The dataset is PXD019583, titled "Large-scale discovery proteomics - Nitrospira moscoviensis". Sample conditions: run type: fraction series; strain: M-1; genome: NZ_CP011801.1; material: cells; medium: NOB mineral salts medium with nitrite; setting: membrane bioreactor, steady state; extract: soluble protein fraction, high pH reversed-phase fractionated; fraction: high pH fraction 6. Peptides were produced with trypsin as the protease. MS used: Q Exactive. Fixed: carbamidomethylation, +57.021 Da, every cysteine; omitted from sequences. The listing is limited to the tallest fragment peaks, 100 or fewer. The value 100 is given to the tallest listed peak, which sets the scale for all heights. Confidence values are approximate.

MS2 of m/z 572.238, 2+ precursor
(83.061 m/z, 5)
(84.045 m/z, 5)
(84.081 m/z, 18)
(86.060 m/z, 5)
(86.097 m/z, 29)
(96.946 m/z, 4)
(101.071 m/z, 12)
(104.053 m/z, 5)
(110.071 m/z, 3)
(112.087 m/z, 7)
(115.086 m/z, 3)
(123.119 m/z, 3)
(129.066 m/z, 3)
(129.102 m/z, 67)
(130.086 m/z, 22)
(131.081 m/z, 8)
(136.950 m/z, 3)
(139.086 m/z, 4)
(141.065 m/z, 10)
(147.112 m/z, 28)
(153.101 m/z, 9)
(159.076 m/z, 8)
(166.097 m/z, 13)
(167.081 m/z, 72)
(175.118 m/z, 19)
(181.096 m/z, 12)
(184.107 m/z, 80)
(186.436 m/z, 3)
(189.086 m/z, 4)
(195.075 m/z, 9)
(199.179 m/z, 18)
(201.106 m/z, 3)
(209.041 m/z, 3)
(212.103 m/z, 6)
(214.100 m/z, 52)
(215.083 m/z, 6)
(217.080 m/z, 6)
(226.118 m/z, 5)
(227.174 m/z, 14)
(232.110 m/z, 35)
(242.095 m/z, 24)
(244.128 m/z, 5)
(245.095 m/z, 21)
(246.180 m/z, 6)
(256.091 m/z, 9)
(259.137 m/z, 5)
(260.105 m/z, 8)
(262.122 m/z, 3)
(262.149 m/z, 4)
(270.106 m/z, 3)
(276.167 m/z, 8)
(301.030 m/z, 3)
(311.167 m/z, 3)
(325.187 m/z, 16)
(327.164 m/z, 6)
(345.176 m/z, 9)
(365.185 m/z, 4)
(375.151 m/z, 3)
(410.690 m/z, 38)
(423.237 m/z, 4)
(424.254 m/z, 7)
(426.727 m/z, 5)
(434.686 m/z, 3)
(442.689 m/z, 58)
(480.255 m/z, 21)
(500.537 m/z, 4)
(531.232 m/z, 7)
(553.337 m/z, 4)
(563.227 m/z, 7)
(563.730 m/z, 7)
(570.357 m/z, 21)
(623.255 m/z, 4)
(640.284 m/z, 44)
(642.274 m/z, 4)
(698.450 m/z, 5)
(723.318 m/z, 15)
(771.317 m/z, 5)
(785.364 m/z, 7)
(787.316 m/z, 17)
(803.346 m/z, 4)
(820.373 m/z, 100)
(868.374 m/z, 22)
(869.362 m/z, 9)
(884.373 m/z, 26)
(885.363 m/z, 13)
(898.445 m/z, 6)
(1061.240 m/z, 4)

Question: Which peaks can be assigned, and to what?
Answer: 175.118 y1 +R | 276.167 y2 +T | 423.237 y3 +F | 480.255 y4 +G | 640.284 y5 +C | 787.316 y6 +M(ox) | 884.373 y7 +P | 442.689 y7^2 | 260.105 b2 +QM | 259.137 y2-17 | 623.255 y5-17 | 723.318 y6-64 | 820.373 y7-64 | 410.690 y7-64^2 | 242.095 b2-18 | 101.071 a1 | 232.110 a2 | 563.730 precursor-17^2 | 84.045 imm. Q-17 | 104.053 imm. M | 112.087 imm. R-17

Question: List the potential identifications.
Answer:
  QMPM(ox)CGFTR (firm, 99%)

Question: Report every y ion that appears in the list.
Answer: y1, y2, y3, y4, y5, y6 and y7.